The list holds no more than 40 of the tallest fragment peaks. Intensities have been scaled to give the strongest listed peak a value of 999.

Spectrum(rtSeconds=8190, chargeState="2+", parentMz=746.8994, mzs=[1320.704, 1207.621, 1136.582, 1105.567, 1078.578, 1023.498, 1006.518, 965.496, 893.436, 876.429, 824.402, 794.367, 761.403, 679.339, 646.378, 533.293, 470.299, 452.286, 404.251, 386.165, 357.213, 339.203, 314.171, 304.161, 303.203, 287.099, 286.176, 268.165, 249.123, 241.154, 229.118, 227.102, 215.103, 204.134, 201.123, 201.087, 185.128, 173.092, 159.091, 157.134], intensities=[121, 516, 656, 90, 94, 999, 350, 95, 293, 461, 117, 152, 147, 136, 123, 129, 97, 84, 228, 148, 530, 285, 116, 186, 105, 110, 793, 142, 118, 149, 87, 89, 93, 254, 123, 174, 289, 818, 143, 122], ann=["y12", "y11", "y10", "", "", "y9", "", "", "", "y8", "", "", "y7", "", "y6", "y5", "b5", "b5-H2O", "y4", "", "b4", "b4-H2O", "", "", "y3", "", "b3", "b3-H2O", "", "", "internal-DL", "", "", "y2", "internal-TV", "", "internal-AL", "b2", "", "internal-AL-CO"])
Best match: TALALFDDLETVGK 99%
Modifications: none; Cleavages seen: 11 of 13; From protein: D-lactate dehydrogenase (dld1, O67645); Protein positions: 245-258; Residues whose order the peaks leave open: T1-A2, G13-K14

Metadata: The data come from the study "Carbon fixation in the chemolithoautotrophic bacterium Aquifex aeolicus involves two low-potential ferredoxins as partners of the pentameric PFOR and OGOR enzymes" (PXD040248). The sample was sourced from Aquifex aeolicus. Sample conditions: strain: VF5; material: cells; medium: SME mineral medium with thiosulfate under H2/CO2; time: late exponential phase; extract: total protein extract (5% SDS), S-Trap digestion. Digestion enzyme: trypsin. The peptide ions were fragmented by HCD; the mass spectrometer was Q Exactive.